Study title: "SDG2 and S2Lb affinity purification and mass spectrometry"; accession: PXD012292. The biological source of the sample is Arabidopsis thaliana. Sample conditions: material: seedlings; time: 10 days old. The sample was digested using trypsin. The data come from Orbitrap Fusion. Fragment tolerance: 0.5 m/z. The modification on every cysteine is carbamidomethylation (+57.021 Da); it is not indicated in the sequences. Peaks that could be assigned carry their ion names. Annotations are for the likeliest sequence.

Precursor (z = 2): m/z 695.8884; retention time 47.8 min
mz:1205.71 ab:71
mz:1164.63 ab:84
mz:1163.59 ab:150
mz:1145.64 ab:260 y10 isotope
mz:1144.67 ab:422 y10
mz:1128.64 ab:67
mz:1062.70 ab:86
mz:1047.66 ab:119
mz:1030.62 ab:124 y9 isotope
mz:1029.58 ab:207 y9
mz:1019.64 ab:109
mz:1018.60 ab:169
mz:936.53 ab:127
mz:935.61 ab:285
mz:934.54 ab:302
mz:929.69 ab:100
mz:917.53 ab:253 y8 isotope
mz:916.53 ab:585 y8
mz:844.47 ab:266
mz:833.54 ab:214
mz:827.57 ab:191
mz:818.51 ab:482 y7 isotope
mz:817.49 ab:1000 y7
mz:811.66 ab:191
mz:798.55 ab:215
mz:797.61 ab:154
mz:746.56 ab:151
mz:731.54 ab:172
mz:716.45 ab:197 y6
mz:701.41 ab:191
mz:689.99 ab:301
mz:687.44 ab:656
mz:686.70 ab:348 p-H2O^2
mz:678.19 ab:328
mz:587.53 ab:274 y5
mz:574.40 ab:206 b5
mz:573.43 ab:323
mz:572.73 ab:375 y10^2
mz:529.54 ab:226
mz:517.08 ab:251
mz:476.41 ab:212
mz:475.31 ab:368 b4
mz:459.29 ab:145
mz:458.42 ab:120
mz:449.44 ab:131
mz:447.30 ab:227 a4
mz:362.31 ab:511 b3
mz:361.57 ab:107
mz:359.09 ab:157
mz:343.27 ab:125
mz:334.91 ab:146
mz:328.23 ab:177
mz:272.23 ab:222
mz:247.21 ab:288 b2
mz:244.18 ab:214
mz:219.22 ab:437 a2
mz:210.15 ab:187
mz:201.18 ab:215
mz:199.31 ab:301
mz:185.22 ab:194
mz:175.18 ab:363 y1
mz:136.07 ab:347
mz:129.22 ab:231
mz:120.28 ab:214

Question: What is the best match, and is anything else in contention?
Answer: FVDLVTEAVNKR
Probability correct: 0.99